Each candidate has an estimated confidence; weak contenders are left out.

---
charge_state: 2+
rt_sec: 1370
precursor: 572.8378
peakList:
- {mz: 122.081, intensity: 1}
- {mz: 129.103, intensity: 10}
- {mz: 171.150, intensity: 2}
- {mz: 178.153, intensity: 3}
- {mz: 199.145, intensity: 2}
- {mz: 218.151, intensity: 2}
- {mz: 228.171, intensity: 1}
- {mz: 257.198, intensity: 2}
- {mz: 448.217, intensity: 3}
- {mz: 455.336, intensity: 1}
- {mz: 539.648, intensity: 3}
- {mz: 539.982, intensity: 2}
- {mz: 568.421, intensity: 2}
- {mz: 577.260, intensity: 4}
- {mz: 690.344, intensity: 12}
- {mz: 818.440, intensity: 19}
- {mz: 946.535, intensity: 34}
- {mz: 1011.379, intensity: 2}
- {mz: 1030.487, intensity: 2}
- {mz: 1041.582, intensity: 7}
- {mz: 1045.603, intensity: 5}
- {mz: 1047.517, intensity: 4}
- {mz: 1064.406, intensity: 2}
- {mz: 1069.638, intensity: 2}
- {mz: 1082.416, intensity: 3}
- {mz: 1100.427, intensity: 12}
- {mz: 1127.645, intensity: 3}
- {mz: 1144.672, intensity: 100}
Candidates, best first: {"VVKKIETRDG": 0.99}
Modified residues: none
Chemical formula: C49H89N15O16
Monoisotopic mass: 1143.6612 Da
Error: -0.1 ppm
From protein: Keratin, type II cytoskeletal 8 (KRT8, P05787)
Fragment annotation: y4 at 448.22, y5 at 577.26, y6 at 690.34, y7 at 818.44, y8 at 946.54, y9 at 1045.60, b2 at 199.15, b4 at 455.34, b5 at 568.42, b9 at 1069.64, a2 at 171.15, p at 1144.67

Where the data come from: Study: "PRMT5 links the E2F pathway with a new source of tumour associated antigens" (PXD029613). In terms of species, the sample is from Homo sapiens. Experimental condition: strain: HCT116; material: colon cancer cells. Note that the peptides were measured with no protease digestion. Mass spectrometer used: Orbitrap Fusion Lumos.